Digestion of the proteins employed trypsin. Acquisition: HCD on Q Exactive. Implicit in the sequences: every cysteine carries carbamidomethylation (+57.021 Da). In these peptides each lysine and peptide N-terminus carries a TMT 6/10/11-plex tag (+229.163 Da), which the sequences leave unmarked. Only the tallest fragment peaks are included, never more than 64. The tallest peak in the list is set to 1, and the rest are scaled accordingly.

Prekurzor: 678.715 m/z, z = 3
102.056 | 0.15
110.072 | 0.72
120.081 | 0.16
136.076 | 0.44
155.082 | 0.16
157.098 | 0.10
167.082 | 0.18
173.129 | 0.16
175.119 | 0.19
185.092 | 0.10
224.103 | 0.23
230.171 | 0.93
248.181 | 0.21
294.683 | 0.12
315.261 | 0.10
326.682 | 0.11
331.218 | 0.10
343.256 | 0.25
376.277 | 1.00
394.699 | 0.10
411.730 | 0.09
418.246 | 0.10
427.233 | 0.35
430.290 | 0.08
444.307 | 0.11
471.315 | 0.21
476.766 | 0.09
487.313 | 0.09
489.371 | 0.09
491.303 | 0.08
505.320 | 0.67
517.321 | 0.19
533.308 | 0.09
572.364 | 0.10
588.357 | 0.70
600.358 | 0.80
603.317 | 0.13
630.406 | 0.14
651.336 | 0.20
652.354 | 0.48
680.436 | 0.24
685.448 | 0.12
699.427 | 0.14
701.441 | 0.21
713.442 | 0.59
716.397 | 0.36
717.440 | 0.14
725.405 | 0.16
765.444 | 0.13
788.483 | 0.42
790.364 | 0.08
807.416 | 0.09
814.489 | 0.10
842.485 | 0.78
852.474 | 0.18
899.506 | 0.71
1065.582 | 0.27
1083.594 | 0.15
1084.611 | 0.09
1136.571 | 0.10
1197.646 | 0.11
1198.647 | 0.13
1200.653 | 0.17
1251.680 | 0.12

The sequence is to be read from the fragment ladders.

Precursor m/z = 678.715, charge = 3+, neutral mass = 2033.123 Da.

y ladder as read from the C-terminus, with water plus a proton (19.018) as the base:
y1 376.277: +357.259 = K(+229.16)
y2 505.320: +129.043 = E
y3 652.354: +147.034 = M(+15.99)
y4 765.444: +113.090 = L/I
y5 852.474: +87.030 = S
The last y ion falls 1181.66 short of MH+, which corresponds to an open gap

The b ions, taken from the N-terminus, build up from a proton (1.007):
b1 343.256: +342.249 = L/I with the terminal +229.16
b2 471.315: +128.059 = Q
b3 600.358: +129.043 = E
b4 713.442: +113.084 = L/I
b5 842.485: +129.043 = E
b6 899.506: +57.021 = G
b8 1083.594: +184.088 = possibly P + S (order not shown)

Given the precursor mass, the b ion at 1083.594 and the y ion at 852.474 break bonds that are 99.07 apart: V

The steps fix LQELEG[gap 184.088]VSLM[Oxidation]EK, where a mass stands for residues that they leave open. Read L as L or I.

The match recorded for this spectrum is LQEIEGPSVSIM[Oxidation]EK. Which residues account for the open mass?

184.088 Da is PS, whose residues add up to 184.085.
Peptide mass: 2033.112 Da (calculated).

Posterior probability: 0.99
Fragment annotation: y1+ (376.277), y2+ (505.320), y3+ (652.354), y3++ (326.682), y4+ (765.444), y5+ (852.474), b1+ (343.256), b2+ (471.315), b3+ (600.358), b4+ (713.442), b5+ (842.485), b6+ (899.506), b8+ (1083.594), y2-H2O+ (487.313), y3-CH4SO+ (588.357), y3-CH4SO++ (294.683), y4-CH4SO+ (701.441), b8-H2O+ (1065.582), b10-H2O+ (1251.680), a1+ (315.261), a3+ (572.364), a4+ (685.448), a5+ (814.489), GP internal (155.082), PS-CO internal (157.098), PS-H2O internal (167.082), PS internal (185.092), imm(E) (102.056), tag ion (230.171)